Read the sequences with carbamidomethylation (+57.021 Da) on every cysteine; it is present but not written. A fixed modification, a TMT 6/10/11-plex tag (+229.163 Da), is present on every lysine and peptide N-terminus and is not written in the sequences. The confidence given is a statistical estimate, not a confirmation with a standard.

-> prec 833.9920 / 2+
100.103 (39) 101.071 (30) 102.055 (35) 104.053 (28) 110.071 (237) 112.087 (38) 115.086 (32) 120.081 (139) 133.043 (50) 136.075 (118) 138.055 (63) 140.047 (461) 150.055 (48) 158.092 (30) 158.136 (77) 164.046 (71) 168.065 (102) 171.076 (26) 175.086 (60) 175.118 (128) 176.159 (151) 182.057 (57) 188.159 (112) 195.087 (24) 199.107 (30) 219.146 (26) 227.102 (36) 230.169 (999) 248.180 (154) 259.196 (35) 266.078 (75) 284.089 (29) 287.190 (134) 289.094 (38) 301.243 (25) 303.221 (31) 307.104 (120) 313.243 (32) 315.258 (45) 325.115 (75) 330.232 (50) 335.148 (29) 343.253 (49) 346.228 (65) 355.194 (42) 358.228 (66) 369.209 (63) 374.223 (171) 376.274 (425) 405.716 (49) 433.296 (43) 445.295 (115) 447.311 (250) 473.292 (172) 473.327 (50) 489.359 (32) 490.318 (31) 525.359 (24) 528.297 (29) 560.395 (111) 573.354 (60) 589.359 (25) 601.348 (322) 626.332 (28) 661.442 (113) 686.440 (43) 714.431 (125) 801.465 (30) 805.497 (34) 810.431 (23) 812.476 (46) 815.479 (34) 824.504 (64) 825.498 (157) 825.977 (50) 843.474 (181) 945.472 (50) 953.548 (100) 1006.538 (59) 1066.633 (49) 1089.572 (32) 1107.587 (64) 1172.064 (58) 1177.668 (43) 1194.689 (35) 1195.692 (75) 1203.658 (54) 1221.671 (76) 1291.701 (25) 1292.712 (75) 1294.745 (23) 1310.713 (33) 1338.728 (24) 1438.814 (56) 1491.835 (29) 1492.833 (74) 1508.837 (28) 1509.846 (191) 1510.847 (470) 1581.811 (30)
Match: GSVQIEYTLAK
Confidence: confident
Competing matches: none
Theoretical neutral mass: 1665.9707 Da
Precursor mass error: -0.8 ppm
Intensity explained: 45%
Cleavages seen: 10 of 10
From protein: isocitrate lyase (NEMVEDRAFT_v1g179675, A7RM89)
Organism: Nematostella vectensis
Observed mass: 1665.969 Da
Order not fixed by the main ion series: none
Assigned peaks:
  101.071 Q immonium
  102.055 E immonium
  136.075 Y immonium
  230.169 cleaved tag
  259.196 a1
  287.190 b1
  346.228 a2
  374.223 b2
  376.274 y1
  445.295 a3
  447.311 y2
  473.292 b3
  560.395 y3
  573.354 a4
  601.348 b4
  661.442 y4
  686.440 a5
  714.431 b5
  815.479 a6
  824.504 y5
  843.474 b6
  953.548 y6
  1006.538 b7
  1066.633 y7
  1089.572 b8-H2O
  1107.587 b8
  1177.668 y8-NH3
  1194.689 y8
  1291.701 b10

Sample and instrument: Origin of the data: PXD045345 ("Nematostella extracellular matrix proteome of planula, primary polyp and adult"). Organism of origin: Nematostella vectensis. The sample: material: decellularized mesoglea (extracellular matrix). Digestion was done with trypsin. Source instrument: Q Exactive.